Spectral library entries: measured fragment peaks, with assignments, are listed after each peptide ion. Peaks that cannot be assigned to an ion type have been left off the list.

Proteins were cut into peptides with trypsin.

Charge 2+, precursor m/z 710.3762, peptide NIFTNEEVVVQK
120.081 27 immonium F
129.102 46 y1-H2O+
200.139 100 a2+
228.134 31 b2+
275.168 9 y2+
374.237 19 y3+
473.300 18 y4+
701.407 10 y6+
830.464 8 y7+
944.503 18 y8+
1045.550 27 y9+
1174.604 12 y10-H2O+
1192.622 39 y10+
Probability: 99%

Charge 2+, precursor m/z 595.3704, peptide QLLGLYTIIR
101.070 5 a1+
136.076 14 immonium Y
143.118 4 LG-CO internal
171.113 3 LG internal
175.120 16 y1+
214.155 32 a2+
224.139 20 b2-H2O+
242.150 13 b2+
271.176 4 y2-NH3+
284.197 2 LLG internal
288.204 4 y2+
338.207 14 b3-NH3+
395.230 13 b4-NH3+
401.286 5 y3+
502.335 15 y4+
647.385 3 y5-H2O+
665.398 52 y5+
778.483 15 y6+
835.504 93 y7+
948.587 100 y8+
1061.676 9 y9+
Probability: 99%

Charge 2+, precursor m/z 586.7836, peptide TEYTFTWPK
120.081 14 immonium F
129.102 100 y1-H2O+
136.075 36 immonium Y
203.103 84 a2+
226.155 8 y2-H2O+
231.097 52 b2+
244.165 50 y2+
265.119 10 YT internal
430.243 22 y3+
531.292 13 y4+
678.362 20 y5+
779.409 34 y6+
942.471 49 y7+
Probability: 99%

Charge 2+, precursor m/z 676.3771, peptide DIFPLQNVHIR
110.071 41 immonium H
120.081 53 immonium F
175.119 27 y1+
201.123 39 a2+
229.118 22 b2+
488.789 38 y8++
562.324 20 y9++
638.369 18 y5+
766.433 31 y6+
879.516 22 y7+
976.567 100 y8+
Probability: 99%